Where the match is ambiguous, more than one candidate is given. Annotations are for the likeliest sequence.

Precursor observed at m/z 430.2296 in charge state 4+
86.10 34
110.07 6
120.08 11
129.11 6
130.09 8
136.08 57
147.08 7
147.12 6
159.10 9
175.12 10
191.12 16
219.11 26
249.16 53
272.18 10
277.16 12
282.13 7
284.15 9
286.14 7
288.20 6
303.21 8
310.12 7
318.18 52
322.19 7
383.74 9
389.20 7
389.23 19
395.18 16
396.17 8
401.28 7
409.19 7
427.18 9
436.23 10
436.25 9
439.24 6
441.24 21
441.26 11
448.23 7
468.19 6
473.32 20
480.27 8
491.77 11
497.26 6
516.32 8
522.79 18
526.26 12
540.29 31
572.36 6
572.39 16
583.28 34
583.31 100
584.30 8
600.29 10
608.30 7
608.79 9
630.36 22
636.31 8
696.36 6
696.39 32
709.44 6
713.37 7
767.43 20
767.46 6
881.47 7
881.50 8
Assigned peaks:
175.12  y1
288.20  y2
401.28  y3
516.32  y4
630.36  y5
767.43  y6
448.23  y7 2+
491.77  y8 2+
540.29  y9 2+
526.26  b4
439.24  y7-H2O 2+
395.18  b3-H2O
86.10  immonium L/I
110.07  immonium H
Interpretation: EPWLLPSQHNDIIR
Confidence: high
Matched intensity: 21%
Bonds covered: 10 of 13
From protein: Neutral alpha-glucosidase AB (GANAB, Q14697)
Position in protein: 685-698
Organism: Homo sapiens

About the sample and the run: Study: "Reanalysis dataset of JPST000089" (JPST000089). The origin of the sample is Homo sapiens. Recorded for this sample: strain: TIG-120; material: dermal fibroblast cells. The protein sample was treated with trypsin for digestion. Recorded on TripleTOF 5600.